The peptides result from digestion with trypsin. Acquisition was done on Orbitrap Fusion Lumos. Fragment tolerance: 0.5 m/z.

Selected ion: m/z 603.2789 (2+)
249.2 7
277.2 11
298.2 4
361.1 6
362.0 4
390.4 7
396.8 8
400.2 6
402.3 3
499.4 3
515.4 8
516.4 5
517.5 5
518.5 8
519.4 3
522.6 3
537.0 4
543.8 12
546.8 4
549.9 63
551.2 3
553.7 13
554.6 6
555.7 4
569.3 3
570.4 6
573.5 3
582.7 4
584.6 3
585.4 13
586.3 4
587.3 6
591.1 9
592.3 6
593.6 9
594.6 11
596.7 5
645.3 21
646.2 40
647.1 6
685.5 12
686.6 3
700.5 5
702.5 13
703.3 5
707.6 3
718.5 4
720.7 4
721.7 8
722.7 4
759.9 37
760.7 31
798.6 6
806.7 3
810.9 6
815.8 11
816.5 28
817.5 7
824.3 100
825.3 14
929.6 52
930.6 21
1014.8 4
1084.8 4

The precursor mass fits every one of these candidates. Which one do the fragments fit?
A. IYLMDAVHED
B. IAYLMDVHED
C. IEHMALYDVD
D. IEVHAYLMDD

Candidate A, IYLMDAVHED.

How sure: 0.99
Peak identities: y3+ = 400.2, y4+ = 499.4, y5+ = 570.4, y6+ = 685.5, y7+ = 816.5, y8+ = 929.6, b2+ = 277.2, b3+ = 390.4, b6+ = 707.6, b7+ = 806.7, a2+ = 249.2, precursor-H2O++ = 594.6, y6+ 13C = 686.6, y7+ 13C = 817.5, y8+ 13C = 930.6